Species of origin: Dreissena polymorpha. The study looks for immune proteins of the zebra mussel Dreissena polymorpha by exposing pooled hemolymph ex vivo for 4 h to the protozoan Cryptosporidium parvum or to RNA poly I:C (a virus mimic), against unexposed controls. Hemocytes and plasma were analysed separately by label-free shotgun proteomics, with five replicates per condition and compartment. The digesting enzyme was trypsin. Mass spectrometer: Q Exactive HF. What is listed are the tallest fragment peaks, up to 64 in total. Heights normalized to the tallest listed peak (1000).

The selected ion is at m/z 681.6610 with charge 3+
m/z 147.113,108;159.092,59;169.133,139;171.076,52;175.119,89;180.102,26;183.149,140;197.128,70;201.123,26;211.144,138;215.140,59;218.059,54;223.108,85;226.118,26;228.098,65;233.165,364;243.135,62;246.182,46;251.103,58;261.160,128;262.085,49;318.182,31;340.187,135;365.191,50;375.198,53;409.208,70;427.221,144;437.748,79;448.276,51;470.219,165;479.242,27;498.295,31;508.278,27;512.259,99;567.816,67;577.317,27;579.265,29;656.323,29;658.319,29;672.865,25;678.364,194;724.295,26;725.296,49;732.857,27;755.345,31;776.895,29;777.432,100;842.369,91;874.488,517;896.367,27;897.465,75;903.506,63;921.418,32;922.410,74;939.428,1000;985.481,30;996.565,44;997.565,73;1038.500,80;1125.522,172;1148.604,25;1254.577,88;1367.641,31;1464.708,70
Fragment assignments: 169.13 = internal-VP-CO; 175.12 = y1; 183.15 = internal-PL-CO; 197.13 = internal-VP; 211.14 = internal-PL; 215.14 = internal-LE-CO; 218.06 = internal-GC[+57.0215]; 233.17 = a2; 243.14 = internal-LE; 261.16 = b2; 262.09 = internal-C[+57.0215]T; 318.18 = b3; 340.19 = internal-PLE; 375.20 = y3; 427.22 = internal-PLES; 470.22 = y8++; 512.26 = y4; 579.27 = b5; 732.86 = y13++; 755.35 = y6; 842.37 = y7; 921.42 = y8-H2O; 922.41 = y8-NH3; 939.43 = y8; 1038.50 = y9; 1125.52 = y10; 1254.58 = y11; 1367.64 = y12; 1464.71 = y13
Sequence: FLGC[+57.0215]TPLESVPSNEHAER
Assignment confidence: 99%
PTMs: carbamidomethylation on C4 | Formula: C87H135N25O30S | Error: +4.1 ppm | Intensity explained: 61% | Bonds covered: 13 of 17 | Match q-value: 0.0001 | Species: Dreissena polymorpha | Measured neutral mass: 2041.961 Da | Stretches of unproven order: F1-L2, C4-T5, N13-E14, A16-E17